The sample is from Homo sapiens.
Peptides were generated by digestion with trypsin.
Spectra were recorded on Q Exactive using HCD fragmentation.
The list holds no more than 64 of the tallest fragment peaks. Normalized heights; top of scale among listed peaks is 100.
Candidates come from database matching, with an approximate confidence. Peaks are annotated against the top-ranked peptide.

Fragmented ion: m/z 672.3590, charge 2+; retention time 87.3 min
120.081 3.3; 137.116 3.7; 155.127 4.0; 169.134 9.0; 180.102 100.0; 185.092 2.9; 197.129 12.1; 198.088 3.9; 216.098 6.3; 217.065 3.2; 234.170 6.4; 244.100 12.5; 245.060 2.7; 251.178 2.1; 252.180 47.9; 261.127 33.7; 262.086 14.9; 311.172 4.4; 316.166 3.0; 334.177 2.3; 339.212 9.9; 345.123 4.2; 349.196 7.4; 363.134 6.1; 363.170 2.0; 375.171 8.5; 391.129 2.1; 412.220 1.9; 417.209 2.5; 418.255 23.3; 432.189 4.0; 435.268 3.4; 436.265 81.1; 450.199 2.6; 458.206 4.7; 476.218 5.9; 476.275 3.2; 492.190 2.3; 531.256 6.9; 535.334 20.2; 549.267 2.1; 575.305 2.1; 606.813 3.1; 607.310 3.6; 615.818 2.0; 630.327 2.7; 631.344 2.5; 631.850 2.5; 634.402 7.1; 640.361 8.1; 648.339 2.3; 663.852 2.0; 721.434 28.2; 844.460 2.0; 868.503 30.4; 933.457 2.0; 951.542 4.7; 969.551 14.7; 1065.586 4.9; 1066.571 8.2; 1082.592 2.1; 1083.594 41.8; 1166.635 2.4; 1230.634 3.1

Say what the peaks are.
immonium F 120.081, y1-H2O 137.116, y1 155.127, internal PS 185.092, b2-CH4SO 197.129, internal NT-H2O 198.088, internal NT 216.098, y2-H2O 234.170, y2 252.180, b2 261.127, internal M(ox)N 262.086, b3-CH4SO 311.172, internal FSV-H2O 316.166, internal FSV 334.177, y3 339.212, internal M(ox)NT-H2O 345.123, internal M(ox)NT 363.134, b3 375.171, b4-CH4SO 412.220, y4-H2O 418.255, y4 436.265, internal NTFS 450.199, b4-H2O 458.206, b4 476.218, y9-H2O 2+ 476.275, y5 535.334, y11-H2O 2+ 606.813, y11-NH3 2+ 607.310, y11 2+ 615.818, y6 634.402, precursor-CH4SO 2+ 640.361, precursor-NH3 2+ 663.852, y7 721.434, b8-CH4SO 844.460, y8 868.503, y9-H2O 951.542, y9 969.551, y10-H2O 1065.586, y10-NH3 1066.571, y10 1083.594, y11-CH4SO 1166.635, y11 1230.634

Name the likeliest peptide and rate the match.
IM(ox)NTFSVVPSPK(+8), high

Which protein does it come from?
Tubulin beta-3 chain (TUBB3, Q13509), residues 163 to 174 (other genes whose proteins hold it: 3).

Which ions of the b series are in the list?
b2, b3 and b4.